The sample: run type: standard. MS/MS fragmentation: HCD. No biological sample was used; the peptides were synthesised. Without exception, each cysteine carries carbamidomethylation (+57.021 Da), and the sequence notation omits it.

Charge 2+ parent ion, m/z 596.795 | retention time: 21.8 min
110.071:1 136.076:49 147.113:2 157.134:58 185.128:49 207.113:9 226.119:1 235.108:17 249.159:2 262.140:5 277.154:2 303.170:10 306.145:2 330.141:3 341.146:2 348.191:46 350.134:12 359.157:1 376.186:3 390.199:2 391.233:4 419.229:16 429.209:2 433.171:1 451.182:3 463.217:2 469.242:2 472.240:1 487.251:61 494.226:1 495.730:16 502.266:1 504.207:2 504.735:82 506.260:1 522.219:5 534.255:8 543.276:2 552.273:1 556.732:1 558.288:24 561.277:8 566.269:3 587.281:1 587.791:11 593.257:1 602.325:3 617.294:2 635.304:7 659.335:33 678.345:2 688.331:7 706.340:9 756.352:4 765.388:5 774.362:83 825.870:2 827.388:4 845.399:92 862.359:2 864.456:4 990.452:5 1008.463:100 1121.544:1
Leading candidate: ALYADTAPQDK, 99%
Molecular formula: C52H81N13O19; Calculated mass: 1191.5772 Da; Bonds covered: 10 of 10
Explained peaks:
1008.463 y9+
845.399 y8+
774.362 y7+
504.735 y9++
487.251 y4+
157.134 a2+
136.076 imm Y
185.128 b2+
348.191 b3+
659.335 y6+
558.288 y5+
235.108 int(YA)
495.730 y9-H2O++
419.229 b4+
350.134 int(YAD)
587.791 prec-H2O++
207.113 int(YA-CO)
706.340 b7+
561.277 y10++
534.255 b5+
635.304 b6+
688.331 b7-H2O+
990.452 y9-H2O+
262.140 y2+
391.233 a4+
827.388 y8-H2O+
756.352 y7-H2O+
451.182 int(YADT)
617.294 b6-H2O+
249.159 int(LY-CO)
147.113 y1+
341.146 int(PQD)
678.345 a7+
277.154 int(LY)
390.199 y3+
469.242 y4-H2O+
463.217 int(LYAD)
226.119 int(PQ)
359.157 int(ADTA)
1121.544 y10+
552.273 y10-H2O++
506.260 a5+
Probably co-isolated: NSQVYGAVAER/2 at m/z 597.30, with b3+ 330.141, b4+ 429.209, y6+ 602.325, y7+ 765.388, y8+ 864.456